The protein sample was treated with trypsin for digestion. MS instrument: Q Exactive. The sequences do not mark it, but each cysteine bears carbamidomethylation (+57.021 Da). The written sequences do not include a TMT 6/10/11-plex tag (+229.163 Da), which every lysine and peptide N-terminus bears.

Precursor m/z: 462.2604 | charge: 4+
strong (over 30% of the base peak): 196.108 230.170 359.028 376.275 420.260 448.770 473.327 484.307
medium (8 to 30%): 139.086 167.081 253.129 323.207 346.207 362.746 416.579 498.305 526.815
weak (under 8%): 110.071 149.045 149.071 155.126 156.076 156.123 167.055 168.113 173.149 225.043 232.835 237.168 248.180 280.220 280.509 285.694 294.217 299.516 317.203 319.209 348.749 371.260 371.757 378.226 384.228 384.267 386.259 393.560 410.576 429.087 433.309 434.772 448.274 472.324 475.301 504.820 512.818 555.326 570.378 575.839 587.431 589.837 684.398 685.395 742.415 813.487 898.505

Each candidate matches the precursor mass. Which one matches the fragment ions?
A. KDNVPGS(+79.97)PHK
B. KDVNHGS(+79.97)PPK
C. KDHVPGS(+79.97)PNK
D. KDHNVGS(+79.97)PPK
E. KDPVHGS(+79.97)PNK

D; KDHNVGS(+79.97)PPK.

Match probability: 0.98
Peak identities: 376.275 [y(1)] | 473.327 [y(2)] | 237.168 [y(2)²⁺] | 570.378 [y(3)] | 285.694 [y(3)²⁺] | 587.431 [b(1)] | 294.217 [b(1)²⁺] | 420.260 [b(3)²⁺] | 280.509 [b(3)³⁺] | 526.815 [b(5)²⁺] | 555.326 [b(6)²⁺] | 589.837 [b(7)-H3PO4²⁺] | 110.071 [imm. H] | 230.170 [intact tag]